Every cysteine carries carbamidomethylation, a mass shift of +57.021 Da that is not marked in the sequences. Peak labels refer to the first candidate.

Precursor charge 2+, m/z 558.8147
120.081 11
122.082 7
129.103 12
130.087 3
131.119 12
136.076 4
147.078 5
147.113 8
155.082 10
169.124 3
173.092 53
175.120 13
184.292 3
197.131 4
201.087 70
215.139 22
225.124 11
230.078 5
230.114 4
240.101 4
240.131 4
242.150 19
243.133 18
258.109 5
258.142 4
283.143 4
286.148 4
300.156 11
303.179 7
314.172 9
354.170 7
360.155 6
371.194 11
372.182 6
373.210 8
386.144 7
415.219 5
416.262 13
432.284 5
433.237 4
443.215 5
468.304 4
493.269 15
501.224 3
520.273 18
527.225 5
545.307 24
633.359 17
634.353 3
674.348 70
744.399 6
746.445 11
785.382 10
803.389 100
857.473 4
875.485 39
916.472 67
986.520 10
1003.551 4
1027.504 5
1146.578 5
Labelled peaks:
y1: 147.11
y5: 433.24
y6: 520.27
y7: 633.36
y8: 746.45
y9: 875.49
y10: 1003.55
b2: 242.15
b3: 371.19
y1-18: 129.10
y1-17: 130.09
y3-17: 258.14
y9-18: 857.47
y10-17: 986.52
y10-18^2: 493.27
b2-17: 225.12
b3-17: 354.17
Candidate sequences:
  IQEIISASGAK (confidence 99%)
Elemental formula: C48H85N13O17 | Theoretical neutral mass: 1115.6186 Da | Intensity explained: 23% | Cleavages seen: 7 of 10 | Protein match: Leucine aminopeptidase A (lapA, Q2U1F3) | Residues: 133-143 | Species: Aspergillus oryzae | Residues the ladder does not order: A7-A10
Further peaks fit a co-eluting peptide: AEIEEELQR, 2+, precursor 558.78. Ions: y1 175.12, b2 201.09, y2 303.18, b3 314.17, y3 416.26, b4 443.22, y4 545.31, y5 674.35, y6 803.39, y7 916.47

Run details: The study's record names Lathyrus oleraceus and Aspergillus oryzae RIB40. The sample: material: aqueous extract of colonized pea; time: 7 days; medium: whole yellow pea (solid-state fermentation). Protease for the digest: trypsin. Acquisition was done on Orbitrap Exploris 480.